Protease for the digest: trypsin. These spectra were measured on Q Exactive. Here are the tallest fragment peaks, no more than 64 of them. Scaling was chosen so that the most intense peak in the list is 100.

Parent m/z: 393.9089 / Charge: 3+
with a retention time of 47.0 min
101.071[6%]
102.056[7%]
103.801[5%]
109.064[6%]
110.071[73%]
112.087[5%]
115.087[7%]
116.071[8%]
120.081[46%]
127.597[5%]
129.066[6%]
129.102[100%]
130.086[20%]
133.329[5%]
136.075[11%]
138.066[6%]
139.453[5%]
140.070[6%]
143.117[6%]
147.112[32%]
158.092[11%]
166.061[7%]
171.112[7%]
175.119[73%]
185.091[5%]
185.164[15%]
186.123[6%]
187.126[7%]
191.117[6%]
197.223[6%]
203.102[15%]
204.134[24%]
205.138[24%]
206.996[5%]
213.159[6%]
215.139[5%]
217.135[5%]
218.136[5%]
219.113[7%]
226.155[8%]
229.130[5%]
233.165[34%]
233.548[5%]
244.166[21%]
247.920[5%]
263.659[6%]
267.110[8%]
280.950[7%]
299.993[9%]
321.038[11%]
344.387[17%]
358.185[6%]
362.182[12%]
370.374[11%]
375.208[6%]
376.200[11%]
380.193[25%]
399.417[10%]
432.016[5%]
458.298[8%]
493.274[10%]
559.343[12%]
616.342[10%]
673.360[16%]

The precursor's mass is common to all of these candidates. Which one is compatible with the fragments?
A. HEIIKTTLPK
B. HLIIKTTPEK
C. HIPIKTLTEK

Candidate A, HEIIKTTLPK.

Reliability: 0.99
Ions assigned: 147.112: y1; 244.166: y2; 458.298: y4; 559.343: y5; 267.110: b2; 380.193: b3; 493.274: b4; 129.102: y1-H2O; 130.086: y1-NH3; 226.155: y2-H2O; 362.182: b3-H2O; 102.056: Imm-E; 110.071: Imm-H